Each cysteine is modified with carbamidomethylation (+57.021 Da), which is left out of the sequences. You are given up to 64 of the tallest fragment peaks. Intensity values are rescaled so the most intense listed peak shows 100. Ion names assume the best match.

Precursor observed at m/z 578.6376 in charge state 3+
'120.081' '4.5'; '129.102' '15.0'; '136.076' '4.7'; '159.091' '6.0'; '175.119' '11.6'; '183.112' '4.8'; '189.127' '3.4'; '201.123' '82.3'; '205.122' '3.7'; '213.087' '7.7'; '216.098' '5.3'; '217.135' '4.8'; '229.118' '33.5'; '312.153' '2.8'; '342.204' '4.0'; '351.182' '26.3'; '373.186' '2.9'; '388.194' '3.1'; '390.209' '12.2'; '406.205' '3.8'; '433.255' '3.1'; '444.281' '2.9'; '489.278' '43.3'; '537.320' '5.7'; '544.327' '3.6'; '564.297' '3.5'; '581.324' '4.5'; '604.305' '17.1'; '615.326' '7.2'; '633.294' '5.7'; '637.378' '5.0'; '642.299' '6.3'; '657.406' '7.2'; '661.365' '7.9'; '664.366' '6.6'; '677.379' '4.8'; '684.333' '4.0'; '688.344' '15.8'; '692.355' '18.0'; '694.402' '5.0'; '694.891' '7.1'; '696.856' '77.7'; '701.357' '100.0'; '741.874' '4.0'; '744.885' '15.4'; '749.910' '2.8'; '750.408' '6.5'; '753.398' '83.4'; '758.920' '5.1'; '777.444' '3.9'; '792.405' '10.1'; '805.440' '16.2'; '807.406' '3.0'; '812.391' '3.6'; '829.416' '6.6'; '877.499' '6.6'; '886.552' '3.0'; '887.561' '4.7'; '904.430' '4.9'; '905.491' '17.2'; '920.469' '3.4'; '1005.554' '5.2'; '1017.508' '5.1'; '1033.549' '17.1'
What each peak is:
701.357: y6
753.398: y12++
201.123: a2
696.856: y11++
489.278: y4
229.118: b2
351.182: y6++
905.491: b7
1033.549: b8
604.305: y5
688.344: y11-NH3++
744.885: y12-NH3++
390.209: y3
175.119: y1
792.405: b6
661.365: b5
213.087: int. PD
615.326: y10++
877.499: a7
829.416: y7
216.098: int. SQ
1005.554: a8
136.076: Y immonium
684.333: y6-NH3
342.204: b3
406.205: y7-H2O++
812.391: y7-NH3
564.297: int. IYRM
388.194: b6-NH3++
433.255: int. IYR
373.186: y3-NH3
312.153: int. PDV
Peptide: DLIYRMLQPDVSQR (prob. 99%)
Modified residues: none
Formula: C75H124N22O23S
Calculated mass: 1732.8930 Da
Error: -1.2 ppm
Explained intensity: 78%
Bond coverage: 11 of 13
Neutral mass: 1732.891 Da

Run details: Sample conditions: run type: standard. Fragmentation technique: HCD. Sample: chemically synthesised peptides.